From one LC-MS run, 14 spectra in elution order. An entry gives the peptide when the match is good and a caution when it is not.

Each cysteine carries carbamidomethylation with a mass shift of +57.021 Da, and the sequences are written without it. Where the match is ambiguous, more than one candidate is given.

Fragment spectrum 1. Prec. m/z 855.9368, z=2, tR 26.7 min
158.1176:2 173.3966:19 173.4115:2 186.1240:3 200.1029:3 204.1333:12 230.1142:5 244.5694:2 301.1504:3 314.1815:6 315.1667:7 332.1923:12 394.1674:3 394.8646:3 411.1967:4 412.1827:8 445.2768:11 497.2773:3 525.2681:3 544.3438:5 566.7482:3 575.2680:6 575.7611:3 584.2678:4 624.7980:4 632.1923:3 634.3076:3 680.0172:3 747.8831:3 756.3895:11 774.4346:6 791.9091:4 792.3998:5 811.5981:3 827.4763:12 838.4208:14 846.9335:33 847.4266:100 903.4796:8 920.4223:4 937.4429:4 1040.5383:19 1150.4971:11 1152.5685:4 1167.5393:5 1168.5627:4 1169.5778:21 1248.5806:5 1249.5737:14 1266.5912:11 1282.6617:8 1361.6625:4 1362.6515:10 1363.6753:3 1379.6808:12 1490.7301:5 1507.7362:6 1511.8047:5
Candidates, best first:
#1 QATQIEHETEVLQGK - almost certain, 99%
Chemical formula: C72H119N21O27 | Cleavages seen: 12 of 14 | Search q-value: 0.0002 | Species: Ferrimicrobium acidiphilum
What each peak is:
158.1176 2 n/a
173.3966 19 n/a
173.4115 2 n/a
186.1240 3 y_2-H2O
200.1029 3 b_2
204.1333 12 y_2
230.1142 5 int(TQ)
244.5694 2 n/a
301.1504 3 b_3
314.1815 6 y_3-H2O
315.1667 7 y_3-NH3
332.1923 12 y_3
394.1674 3 n/a
394.8646 3 n/a
411.1967 4 b_4-H2O
412.1827 8 b_4-NH3
445.2768 11 y_4
497.2773 3 n/a
525.2681 3 b_5-NH3
544.3438 5 y_5
566.7482 3 n/a
575.2680 6 b_10-H2O^2
575.7611 3 n/a
584.2678 4 b_10^2
624.7980 4 b_11-H2O^2
632.1923 3 n/a
634.3076 3 n/a
680.0172 3 n/a
747.8831 3 n/a
756.3895 11 y_13^2
774.4346 6 y_7
791.9091 4 y_14^2
792.3998 5 n/a
811.5981 3 n/a
827.4763 12 n/a
838.4208 14 n/a
846.9335 33 precursor-H2O^2
847.4266 100 precursor-NH3^2
903.4796 8 y_8
920.4223 4 n/a
937.4429 4 b_8
1040.5383 19 y_9
1150.4971 11 b_10-NH3
1152.5685 4 n/a
1167.5393 5 n/a
1168.5627 4 n/a
1169.5778 21 y_10
1248.5806 5 b_11-H2O
1249.5737 14 b_11-NH3
1266.5912 11 b_11
1282.6617 8 y_11
1361.6625 4 b_12-H2O
1362.6515 10 b_12-NH3
1363.6753 3 n/a
1379.6808 12 b_12
1490.7301 5 n/a
1507.7362 6 b_13
1511.8047 5 n/a

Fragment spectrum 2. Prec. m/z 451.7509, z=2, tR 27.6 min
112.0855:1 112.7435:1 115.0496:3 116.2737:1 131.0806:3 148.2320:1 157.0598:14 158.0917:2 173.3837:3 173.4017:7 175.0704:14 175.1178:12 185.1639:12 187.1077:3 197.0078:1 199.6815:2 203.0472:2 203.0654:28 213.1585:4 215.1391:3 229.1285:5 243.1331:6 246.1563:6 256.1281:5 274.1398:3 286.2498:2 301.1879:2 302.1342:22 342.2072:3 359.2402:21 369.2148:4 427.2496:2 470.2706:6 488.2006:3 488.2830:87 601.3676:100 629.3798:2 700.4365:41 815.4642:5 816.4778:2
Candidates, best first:
#1 SDVIEIAR - almost certain, 99%
Chemical formula: C38H67N11O14 | Cleavages seen: 7 of 7 | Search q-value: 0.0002 | Species: Ferrimicrobium acidiphilum
What each peak is:
112.0855 1 imm. R-NH3
112.7435 1 n/a
115.0496 3 n/a
116.2737 1 n/a
131.0806 3 n/a
148.2320 1 n/a
157.0598 14 n/a
158.0917 2 y_1-NH3
173.3837 3 n/a
173.4017 7 n/a
175.0704 14 a_2
175.1178 12 y_1
185.1639 12 int(VI-CO)
187.1077 3 n/a
197.0078 1 n/a
199.6815 2 n/a
203.0472 2 n/a
203.0654 28 b_2
213.1585 4 int(VI)
215.1391 3 int(IE-CO)
229.1285 5 y_2-NH3
243.1331 6 int(IE)
246.1563 6 y_2
256.1281 5 n/a
274.1398 3 a_3
286.2498 2 n/a
301.1879 2 y_5^2
302.1342 22 b_3
342.2072 3 n/a
359.2402 21 y_3
369.2148 4 n/a
427.2496 2 n/a
470.2706 6 y_4-H2O
488.2006 3 n/a
488.2830 87 y_4
601.3676 100 y_5
629.3798 2 n/a
700.4365 41 y_6
815.4642 5 y_7
816.4778 2 n/a

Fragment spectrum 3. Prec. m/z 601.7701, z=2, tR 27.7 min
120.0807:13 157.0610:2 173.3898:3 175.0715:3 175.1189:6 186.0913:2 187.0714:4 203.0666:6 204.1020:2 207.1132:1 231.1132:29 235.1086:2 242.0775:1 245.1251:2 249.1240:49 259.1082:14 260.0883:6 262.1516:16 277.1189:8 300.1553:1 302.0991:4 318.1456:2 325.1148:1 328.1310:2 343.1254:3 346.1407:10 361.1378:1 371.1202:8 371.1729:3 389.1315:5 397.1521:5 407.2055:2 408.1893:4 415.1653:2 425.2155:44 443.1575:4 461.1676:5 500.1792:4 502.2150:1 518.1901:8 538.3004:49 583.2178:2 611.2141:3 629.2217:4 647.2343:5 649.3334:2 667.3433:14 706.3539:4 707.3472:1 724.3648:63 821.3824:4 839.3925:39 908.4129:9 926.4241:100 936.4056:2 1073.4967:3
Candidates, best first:
#1 EFSDGEIYSR - almost certain, 99%
Chemical formula: C52H75N13O20 | Cleavages seen: 9 of 9 | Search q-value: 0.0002 | Species: Ferrimicrobium acidiphilum
What each peak is:
120.0807 13 imm. F
157.0610 2 n/a
173.3898 3 n/a
175.0715 3 int(SD-CO)
175.1189 6 y_1
186.0913 2 n/a
187.0714 4 int(GE)
203.0666 6 int(SD)
204.1020 2 n/a
207.1132 1 int(FS-CO)
231.1132 29 n/a
235.1086 2 int(FS)
242.0775 1 int(SDG-H2O)
245.1251 2 y_2-NH3
249.1240 49 a_2
259.1082 14 b_2-H2O
260.0883 6 int(SDG)
262.1516 16 y_2
277.1189 8 b_2
300.1553 1 int(GEI)
302.0991 4 int(DGE)
318.1456 2 n/a
325.1148 1 n/a
328.1310 2 n/a
343.1254 3 n/a
346.1407 10 b_3-H2O
361.1378 1 n/a
371.1202 8 n/a
371.1729 3 n/a
389.1315 5 int(SDGE)
397.1521 5 n/a
407.2055 2 y_3-H2O
408.1893 4 y_3-NH3
415.1653 2 n/a
425.2155 44 y_3
443.1575 4 n/a
461.1676 5 b_4-H2O
500.1792 4 n/a
502.2150 1 n/a
518.1901 8 b_5-H2O
538.3004 49 y_4
583.2178 2 n/a
611.2141 3 n/a
629.2217 4 n/a
647.2343 5 b_6-H2O
649.3334 2 y_5-H2O
667.3433 14 y_5
706.3539 4 y_6-H2O
707.3472 1 n/a
724.3648 63 y_6
821.3824 4 y_7-H2O
839.3925 39 y_7
908.4129 9 y_8-H2O
926.4241 100 y_8
936.4056 2 n/a
1073.4967 3 y_9

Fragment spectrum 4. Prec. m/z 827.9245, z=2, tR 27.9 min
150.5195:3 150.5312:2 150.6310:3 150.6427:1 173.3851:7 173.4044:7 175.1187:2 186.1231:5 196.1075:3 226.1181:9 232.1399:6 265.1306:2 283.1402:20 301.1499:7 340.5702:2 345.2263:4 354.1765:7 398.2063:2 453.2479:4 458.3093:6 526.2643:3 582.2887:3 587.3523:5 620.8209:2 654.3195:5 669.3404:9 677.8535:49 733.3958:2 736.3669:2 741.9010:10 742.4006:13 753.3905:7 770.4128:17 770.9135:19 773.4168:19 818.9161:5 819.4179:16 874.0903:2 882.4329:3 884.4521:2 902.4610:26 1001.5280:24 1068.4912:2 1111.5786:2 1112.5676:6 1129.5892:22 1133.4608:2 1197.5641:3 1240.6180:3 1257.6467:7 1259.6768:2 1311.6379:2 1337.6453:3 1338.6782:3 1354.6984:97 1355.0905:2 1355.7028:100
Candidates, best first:
#1 DGKPQQVEGEELLGR - almost certain, 99%
Chemical formula: C69H115N21O26 | Cleavages seen: 13 of 14 | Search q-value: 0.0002 | Species: Ferrimicrobium acidiphilum
What each peak is:
150.5195 3 n/a
150.5312 2 n/a
150.6310 3 n/a
150.6427 1 n/a
173.3851 7 n/a
173.4044 7 n/a
175.1187 2 y_1
186.1231 5 int(GK)
196.1075 3 n/a
226.1181 9 int(PQ)
232.1399 6 y_2
265.1306 2 n/a
283.1402 20 b_3-H2O
301.1499 7 b_3
340.5702 2 n/a
345.2263 4 y_3
354.1765 7 int(PQQ)
398.2063 2 b_4
453.2479 4 int(PQQV)
458.3093 6 y_4
526.2643 3 b_5
582.2887 3 int(PQQVE)
587.3523 5 y_5
620.8209 2 n/a
654.3195 5 b_6
669.3404 9 y_12-NH3^2
677.8535 49 y_12^2
733.3958 2 n/a
736.3669 2 b_7-NH3
741.9010 10 y_13^2
742.4006 13 y_13^2+i
753.3905 7 b_7
770.4128 17 y_14^2
770.9135 19 y_14^2+i
773.4168 19 y_7
818.9161 5 precursor-H2O^2
819.4179 16 precursor-NH3^2
874.0903 2 n/a
882.4329 3 b_8
884.4521 2 y_8-H2O
902.4610 26 y_8
1001.5280 24 y_9
1068.4912 2 b_10
1111.5786 2 y_10-H2O
1112.5676 6 y_10-NH3
1129.5892 22 y_10
1133.4608 2 n/a
1197.5641 3 n/a
1240.6180 3 y_11-NH3
1257.6467 7 y_11
1259.6768 2 n/a
1311.6379 2 n/a
1337.6453 3 n/a
1338.6782 3 n/a
1354.6984 97 y_12
1355.0905 2 n/a
1355.7028 100 y_12+i

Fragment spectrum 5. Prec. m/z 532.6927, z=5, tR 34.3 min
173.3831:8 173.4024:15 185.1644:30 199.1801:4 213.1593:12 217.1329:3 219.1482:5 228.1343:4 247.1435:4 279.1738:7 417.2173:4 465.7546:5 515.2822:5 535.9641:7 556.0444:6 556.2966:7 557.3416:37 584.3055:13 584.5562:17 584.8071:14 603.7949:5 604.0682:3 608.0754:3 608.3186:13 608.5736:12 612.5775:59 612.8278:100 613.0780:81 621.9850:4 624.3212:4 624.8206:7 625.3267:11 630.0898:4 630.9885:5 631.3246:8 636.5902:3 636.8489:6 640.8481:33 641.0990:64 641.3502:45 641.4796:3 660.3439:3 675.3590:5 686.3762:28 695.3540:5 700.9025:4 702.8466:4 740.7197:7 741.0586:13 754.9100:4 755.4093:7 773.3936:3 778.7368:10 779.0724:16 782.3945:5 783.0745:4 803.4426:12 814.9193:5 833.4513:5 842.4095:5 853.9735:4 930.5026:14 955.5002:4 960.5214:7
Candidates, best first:
#1 VLLNYHNVTPHELAKPFEPTIAR - almost certain, 99%
Chemical formula: C123H191N33O33 | Cleavages seen: 11 of 22 | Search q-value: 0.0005 | Species: Ferrimicrobium acidiphilum
What each peak is:
173.3831 8 n/a
173.4024 15 n/a
185.1644 30 a_2
199.1801 4 n/a
213.1593 12 b_2
217.1329 3 n/a
219.1482 5 n/a
228.1343 4 n/a
247.1435 4 n/a
279.1738 7 y_5^2
417.2173 4 n/a
465.7546 5 y_8^2
515.2822 5 n/a
535.9641 7 y_14^3
556.0444 6 n/a
556.2966 7 n/a
557.3416 37 y_5
584.3055 13 n/a
584.5562 17 n/a
584.8071 14 n/a
603.7949 5 n/a
604.0682 3 n/a
608.0754 3 n/a
608.3186 13 n/a
608.5736 12 n/a
612.5775 59 n/a
612.8278 100 n/a
613.0780 81 n/a
621.9850 4 n/a
624.3212 4 n/a
624.8206 7 n/a
625.3267 11 n/a
630.0898 4 n/a
630.9885 5 n/a
631.3246 8 n/a
636.5902 3 n/a
636.8489 6 n/a
640.8481 33 n/a
641.0990 64 n/a
641.3502 45 n/a
641.4796 3 n/a
660.3439 3 n/a
675.3590 5 n/a
686.3762 28 y_6
695.3540 5 n/a
700.9025 4 n/a
702.8466 4 n/a
740.7197 7 y_19^3
741.0586 13 y_19^3+i
754.9100 4 y_13^2
755.4093 7 y_13^2+i
773.3936 3 n/a
778.7368 10 y_20^3
779.0724 16 y_20^3+i
782.3945 5 n/a
783.0745 4 n/a
803.4426 12 y_14^2
814.9193 5 n/a
833.4513 5 y_7
842.4095 5 n/a
853.9735 4 y_15^2
930.5026 14 y_8
955.5002 4 n/a
960.5214 7 y_17^2

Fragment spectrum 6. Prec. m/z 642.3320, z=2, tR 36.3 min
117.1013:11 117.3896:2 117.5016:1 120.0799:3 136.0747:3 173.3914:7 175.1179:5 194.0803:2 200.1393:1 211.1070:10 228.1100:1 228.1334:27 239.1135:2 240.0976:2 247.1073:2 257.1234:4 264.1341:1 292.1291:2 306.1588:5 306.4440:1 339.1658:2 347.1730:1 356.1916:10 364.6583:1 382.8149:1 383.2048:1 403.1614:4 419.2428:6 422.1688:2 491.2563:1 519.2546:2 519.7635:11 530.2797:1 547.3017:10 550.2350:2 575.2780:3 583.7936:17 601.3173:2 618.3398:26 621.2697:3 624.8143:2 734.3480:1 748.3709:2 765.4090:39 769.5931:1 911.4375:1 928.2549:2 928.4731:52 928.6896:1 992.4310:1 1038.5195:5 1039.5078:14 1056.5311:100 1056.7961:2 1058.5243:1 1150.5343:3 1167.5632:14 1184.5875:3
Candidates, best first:
#1 VQQYFAQLMR - almost certain, 99%
Chemical formula: C58H90N16O15S | Cleavages seen: 9 of 9 | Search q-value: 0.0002 | Species: Ferrimicrobium acidiphilum
What each peak is:
117.1013 11 n/a
117.3896 2 n/a
117.5016 1 n/a
120.0799 3 imm. F
136.0747 3 imm. Y
173.3914 7 n/a
175.1179 5 y_1
194.0803 2 n/a
200.1393 1 a_2
211.1070 10 b_2-NH3
228.1100 1 n/a
228.1334 27 b_2
239.1135 2 n/a
240.0976 2 n/a
247.1073 2 n/a
257.1234 4 int(QQ)
264.1341 1 int(QY-CO)
292.1291 2 int(QY)
306.1588 5 y_2
306.4440 1 n/a
339.1658 2 b_3-NH3
347.1730 1 int(FAQ)
356.1916 10 b_3
364.6583 1 n/a
382.8149 1 n/a
383.2048 1 y_6^2
403.1614 4 n/a
419.2428 6 y_3
422.1688 2 n/a
491.2563 1 n/a
519.2546 2 b_4
519.7635 11 n/a
530.2797 1 y_4-NH3
547.3017 10 y_4
550.2350 2 n/a
575.2780 3 n/a
583.7936 17 n/a
601.3173 2 y_5-NH3
618.3398 26 y_5
621.2697 3 n/a
624.8143 2 n/a
734.3480 1 n/a
748.3709 2 y_6-NH3
765.4090 39 y_6
769.5931 1 n/a
911.4375 1 y_7-NH3
928.2549 2 n/a
928.4731 52 y_7
928.6896 1 n/a
992.4310 1 n/a
1038.5195 5 n/a
1039.5078 14 y_8-NH3
1056.5311 100 y_8
1056.7961 2 n/a
1058.5243 1 n/a
1150.5343 3 n/a
1167.5632 14 y_9-NH3
1184.5875 3 y_9

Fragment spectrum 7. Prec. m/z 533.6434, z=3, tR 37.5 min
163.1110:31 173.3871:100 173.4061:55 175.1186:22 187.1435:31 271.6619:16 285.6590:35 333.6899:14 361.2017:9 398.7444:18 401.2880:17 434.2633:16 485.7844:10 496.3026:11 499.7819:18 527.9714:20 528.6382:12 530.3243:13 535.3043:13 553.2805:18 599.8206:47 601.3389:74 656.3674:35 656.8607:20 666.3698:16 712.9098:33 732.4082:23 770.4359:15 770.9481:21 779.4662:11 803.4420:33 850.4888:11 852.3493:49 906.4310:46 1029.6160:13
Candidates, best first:
#1 RRQELIAMAELLR - almost certain, 99%
Chemical formula: C68H123N23O19S | Cleavages seen: 8 of 12 | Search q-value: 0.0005 | Species: Ferrimicrobium acidiphilum
What each peak is:
163.1110 31 n/a
173.3871 100 n/a
173.4061 55 n/a
175.1186 22 y_1
187.1435 31 n/a
271.6619 16 n/a
285.6590 35 b_4^2
333.6899 14 b_5-NH3^2
361.2017 9 n/a
398.7444 18 b_6^2
401.2880 17 y_3
434.2633 16 b_7^2
485.7844 10 n/a
496.3026 11 n/a
499.7819 18 b_8^2
527.9714 20 precursor-NH3^3
528.6382 12 n/a
530.3243 13 y_4
535.3043 13 b_9^2
553.2805 18 b_4-NH3
599.8206 47 b_10^2
601.3389 74 n/a
656.3674 35 b_11^2
656.8607 20 n/a
666.3698 16 b_5-NH3
712.9098 33 b_12^2
732.4082 23 y_6
770.4359 15 n/a
770.9481 21 n/a
779.4662 11 b_6-NH3
803.4420 33 y_7
850.4888 11 b_7-NH3
852.3493 49 n/a
906.4310 46 n/a
1029.6160 13 y_9

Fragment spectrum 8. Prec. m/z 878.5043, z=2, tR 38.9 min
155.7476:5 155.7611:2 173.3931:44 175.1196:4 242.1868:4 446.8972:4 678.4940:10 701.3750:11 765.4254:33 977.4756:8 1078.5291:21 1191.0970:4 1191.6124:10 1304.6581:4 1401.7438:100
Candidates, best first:
#1 LLKPLLTADTIMVGDR - highly likely, 90%
Chemical formula: C78H138N20O23S | Cleavages seen: 6 of 15 | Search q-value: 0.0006 | Species: Ferrimicrobium acidiphilum
What each peak is:
155.7476 5 n/a
155.7611 2 n/a
173.3931 44 n/a
175.1196 4 y_1
242.1868 4 int(LK)
446.8972 4 n/a
678.4940 10 b_6
701.3750 11 y_13^2
765.4254 33 y_14^2
977.4756 8 y_9
1078.5291 21 y_10
1191.0970 4 n/a
1191.6124 10 y_11
1304.6581 4 n/a
1401.7438 100 y_13

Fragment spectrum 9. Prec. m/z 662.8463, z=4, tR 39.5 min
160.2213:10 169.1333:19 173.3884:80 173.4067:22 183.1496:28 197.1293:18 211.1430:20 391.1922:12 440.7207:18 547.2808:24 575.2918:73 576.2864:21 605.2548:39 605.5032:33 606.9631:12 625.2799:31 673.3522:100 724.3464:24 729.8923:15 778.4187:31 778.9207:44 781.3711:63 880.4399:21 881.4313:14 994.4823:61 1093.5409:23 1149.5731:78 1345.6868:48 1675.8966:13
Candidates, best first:
#1 HIDAGMVGVNVPIPVPVAYHSFGGSK - highly likely, 90%
Chemical formula: C121H186N32O33S | Cleavages seen: 9 of 25 | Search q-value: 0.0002 | Species: Ferrimicrobium acidiphilum
What each peak is:
160.2213 10 n/a
169.1333 19 int(VP-CO)
173.3884 80 n/a
173.4067 22 n/a
183.1496 28 int(PI-CO)
197.1293 18 int(VP)
211.1430 20 int(PI)
391.1922 12 b_8^2
440.7207 18 b_9^2
547.2808 24 b_11^2
575.2918 73 y_11^2
576.2864 21 n/a
605.2548 39 n/a
605.5032 33 n/a
606.9631 12 n/a
625.2799 31 b_6
673.3522 100 y_13^2
724.3464 24 b_7
729.8923 15 y_14^2
778.4187 31 y_15^2
778.9207 44 y_15^2+i
781.3711 63 b_8
880.4399 21 b_9
881.4313 14 n/a
994.4823 61 b_10
1093.5409 23 b_11
1149.5731 78 y_11
1345.6868 48 y_13
1675.8966 13 n/a

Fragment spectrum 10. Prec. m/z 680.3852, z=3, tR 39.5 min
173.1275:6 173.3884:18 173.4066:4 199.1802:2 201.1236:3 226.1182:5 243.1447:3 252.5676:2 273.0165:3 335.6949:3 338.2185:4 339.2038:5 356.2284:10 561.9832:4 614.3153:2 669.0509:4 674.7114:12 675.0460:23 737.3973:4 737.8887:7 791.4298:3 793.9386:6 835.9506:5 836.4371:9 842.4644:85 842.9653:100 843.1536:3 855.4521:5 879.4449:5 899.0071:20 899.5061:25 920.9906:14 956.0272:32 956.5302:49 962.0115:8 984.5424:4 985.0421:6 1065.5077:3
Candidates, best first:
#1 KNLPIGAIVEEVANRYPR - highly likely, 90%
Chemical formula: C91H151N27O26 | Cleavages seen: 5 of 17 | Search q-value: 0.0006 | Species: Ferrimicrobium acidiphilum
What each peak is:
173.1275 6 n/a
173.3884 18 n/a
173.4066 4 n/a
199.1802 2 n/a
201.1236 3 n/a
226.1182 5 b_2-NH3
243.1447 3 b_2
252.5676 2 n/a
273.0165 3 n/a
335.6949 3 n/a
338.2185 4 b_3-H2O
339.2038 5 b_3-NH3
356.2284 10 b_3
561.9832 4 n/a
614.3153 2 n/a
669.0509 4 n/a
674.7114 12 precursor-NH3^3
675.0460 23 precursor-NH3^3+i
737.3973 4 y_13^2
737.8887 7 n/a
791.4298 3 n/a
793.9386 6 y_14^2
835.9506 5 n/a
836.4371 9 n/a
842.4644 85 y_15^2
842.9653 100 y_15^2+i
843.1536 3 n/a
855.4521 5 n/a
879.4449 5 n/a
899.0071 20 y_16^2
899.5061 25 y_16^2+i
920.9906 14 n/a
956.0272 32 y_17^2
956.5302 49 y_17^2+i
962.0115 8 n/a
984.5424 4 n/a
985.0421 6 n/a
1065.5077 3 n/a

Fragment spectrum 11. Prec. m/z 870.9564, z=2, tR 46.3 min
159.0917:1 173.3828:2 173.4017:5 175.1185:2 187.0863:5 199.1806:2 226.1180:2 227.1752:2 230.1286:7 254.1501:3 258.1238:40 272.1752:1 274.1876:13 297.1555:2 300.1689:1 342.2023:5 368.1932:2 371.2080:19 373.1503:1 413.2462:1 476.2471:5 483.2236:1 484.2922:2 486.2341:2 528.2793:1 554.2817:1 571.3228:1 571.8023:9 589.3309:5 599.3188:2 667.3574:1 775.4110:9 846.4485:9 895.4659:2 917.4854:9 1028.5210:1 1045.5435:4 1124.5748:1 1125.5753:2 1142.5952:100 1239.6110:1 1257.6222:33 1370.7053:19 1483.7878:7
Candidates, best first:
#1 AWLLDPQAAWISDVR - almost certain, 99%
Chemical formula: C81H121N21O22 | Cleavages seen: 12 of 14 | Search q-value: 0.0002 | Species: Ferrimicrobium acidiphilum
What each peak is:
159.0917 1 imm. W
173.3828 2 n/a
173.4017 5 n/a
175.1185 2 y_1
187.0863 5 n/a
199.1806 2 int(LL-CO)
226.1180 2 int(PQ)
227.1752 2 int(LL)
230.1286 7 a_2
254.1501 3 n/a
258.1238 40 b_2
272.1752 1 int(WL-CO)
274.1876 13 y_2
297.1555 2 int(PQA)
300.1689 1 int(WL)
342.2023 5 int(LLD)
368.1932 2 int(PQAA)
371.2080 19 b_3
373.1503 1 n/a
413.2462 1 n/a
476.2471 5 y_4
483.2236 1 n/a
484.2922 2 b_4
486.2341 2 n/a
528.2793 1 int(WLLD)
554.2817 1 n/a
571.3228 1 y_5-H2O
571.8023 9 y_10^2
589.3309 5 y_5
599.3188 2 b_5
667.3574 1 int(PQAAWI)
775.4110 9 y_6
846.4485 9 y_7
895.4659 2 b_8
917.4854 9 y_8
1028.5210 1 y_9-NH3
1045.5435 4 y_9
1124.5748 1 n/a
1125.5753 2 y_10-NH3
1142.5952 100 y_10
1239.6110 1 y_11-H2O
1257.6222 33 y_11
1370.7053 19 y_12
1483.7878 7 y_13

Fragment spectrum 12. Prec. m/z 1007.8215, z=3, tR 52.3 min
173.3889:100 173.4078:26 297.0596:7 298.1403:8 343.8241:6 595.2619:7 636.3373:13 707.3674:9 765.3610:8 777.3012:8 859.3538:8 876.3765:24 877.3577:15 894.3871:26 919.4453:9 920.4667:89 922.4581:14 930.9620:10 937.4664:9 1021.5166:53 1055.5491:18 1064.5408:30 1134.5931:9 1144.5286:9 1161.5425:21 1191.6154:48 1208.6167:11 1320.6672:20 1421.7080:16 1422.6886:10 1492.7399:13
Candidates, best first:
#1 WMFENSVPGLPEAAATEGLTPLEFMQR - highly likely, 90%
Chemical formula: C136H205N33O41S2 | Cleavages seen: 9 of 26 | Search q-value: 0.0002 | Species: Ferrimicrobium acidiphilum
What each peak is:
173.3889 100 n/a
173.4078 26 n/a
297.0596 7 n/a
298.1403 8 int(PEA)
343.8241 6 n/a
595.2619 7 n/a
636.3373 13 n/a
707.3674 9 n/a
765.3610 8 n/a
777.3012 8 b_6-H2O
859.3538 8 n/a
876.3765 24 b_7-H2O
877.3577 15 b_7-NH3
894.3871 26 b_7
919.4453 9 n/a
920.4667 89 y_7
922.4581 14 y_17-NH3^2
930.9620 10 y_17^2
937.4664 9 n/a
1021.5166 53 y_8
1055.5491 18 y_20-H2O^2
1064.5408 30 y_20^2
1134.5931 9 y_9
1144.5286 9 b_10-NH3
1161.5425 21 b_10
1191.6154 48 y_10
1208.6167 11 n/a
1320.6672 20 y_11
1421.7080 16 y_12
1422.6886 10 n/a
1492.7399 13 y_13

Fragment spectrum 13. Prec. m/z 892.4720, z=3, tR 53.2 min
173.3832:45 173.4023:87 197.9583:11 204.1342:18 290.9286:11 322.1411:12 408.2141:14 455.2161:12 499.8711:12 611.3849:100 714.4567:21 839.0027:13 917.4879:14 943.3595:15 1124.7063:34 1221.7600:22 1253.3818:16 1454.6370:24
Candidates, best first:
#1 FSGMTLYAEPLDEPPVTLVGQLIGK - about even, 60%
What each peak is:
173.3832 45 n/a
173.4023 87 n/a
197.9583 11 n/a
204.1342 18 y_2
290.9286 11 n/a
322.1411 12 n/a
408.2141 14 n/a
455.2161 12 int(EPLD)
499.8711 12 n/a
611.3849 100 y_12^2
714.4567 21 y_7
839.0027 13 n/a
917.4879 14 n/a
943.3595 15 n/a
1124.7063 34 y_11
1221.7600 22 y_12
1253.3818 16 n/a
1454.6370 24 b_13

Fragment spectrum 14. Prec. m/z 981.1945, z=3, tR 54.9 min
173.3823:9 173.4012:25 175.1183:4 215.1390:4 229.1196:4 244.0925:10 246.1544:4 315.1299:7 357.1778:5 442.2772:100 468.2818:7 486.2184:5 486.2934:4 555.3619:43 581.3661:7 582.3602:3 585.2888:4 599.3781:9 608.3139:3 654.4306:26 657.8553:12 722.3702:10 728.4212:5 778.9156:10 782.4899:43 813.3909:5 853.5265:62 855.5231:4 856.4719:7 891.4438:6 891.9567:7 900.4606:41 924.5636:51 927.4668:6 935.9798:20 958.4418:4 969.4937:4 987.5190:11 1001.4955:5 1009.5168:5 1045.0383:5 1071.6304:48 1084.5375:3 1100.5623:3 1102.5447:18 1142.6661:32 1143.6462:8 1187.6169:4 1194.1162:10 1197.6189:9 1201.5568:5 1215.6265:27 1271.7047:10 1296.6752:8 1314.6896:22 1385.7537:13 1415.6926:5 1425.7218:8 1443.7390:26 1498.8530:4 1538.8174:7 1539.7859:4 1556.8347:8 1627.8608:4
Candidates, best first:
#1 LTGLTIEQMDIVELNEAFAAQVLPVAR - almost certain, 99%
Chemical formula: C131H217N33O41S | Cleavages seen: 22 of 26 | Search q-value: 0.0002 | Species: Ferrimicrobium acidiphilum
What each peak is:
173.3823 9 n/a
173.4012 25 n/a
175.1183 4 y_1
215.1390 4 b_2
229.1196 4 int(DI)
244.0925 10 int(NE)
246.1544 4 y_2
315.1299 7 int(NEA)
357.1778 5 int(ELN)
442.2772 100 y_4
468.2818 7 b_5-H2O
486.2184 5 int(ELNE)
486.2934 4 b_5
555.3619 43 y_5
581.3661 7 b_6-H2O
582.3602 3 n/a
585.2888 4 n/a
599.3781 9 b_6
608.3139 3 n/a
654.4306 26 y_6
657.8553 12 n/a
722.3702 10 n/a
728.4212 5 b_7
778.9156 10 n/a
782.4899 43 y_7
813.3909 5 n/a
853.5265 62 y_8
855.5231 4 n/a
856.4719 7 b_8
891.4438 6 n/a
891.9567 7 n/a
900.4606 41 n/a
924.5636 51 y_9
927.4668 6 n/a
935.9798 20 n/a
958.4418 4 n/a
969.4937 4 n/a
987.5190 11 b_9
1001.4955 5 n/a
1009.5168 5 n/a
1045.0383 5 n/a
1071.6304 48 y_10
1084.5375 3 b_10-H2O
1100.5623 3 n/a
1102.5447 18 b_10
1142.6661 32 y_11
1143.6462 8 n/a
1187.6169 4 n/a
1194.1162 10 n/a
1197.6189 9 b_11-H2O
1201.5568 5 n/a
1215.6265 27 b_11
1271.7047 10 y_12
1296.6752 8 b_12-H2O
1314.6896 22 b_12
1385.7537 13 y_13
1415.6926 5 n/a
1425.7218 8 b_13-H2O
1443.7390 26 b_13
1498.8530 4 y_14
1538.8174 7 b_14-H2O
1539.7859 4 b_14-NH3
1556.8347 8 b_14
1627.8608 4 y_15

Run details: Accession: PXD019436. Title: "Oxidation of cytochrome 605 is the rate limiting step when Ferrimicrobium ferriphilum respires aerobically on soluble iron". Derived from Ferrimicrobium acidiphilum DSM 19497. Sample details: run type: fraction series; strain: DSM 19497; material: cells; fraction: basic reverse phase fraction 03. Peptides were produced with trypsin as the protease. Note that the data were acquired on Orbitrap Fusion with HCD fragmentation.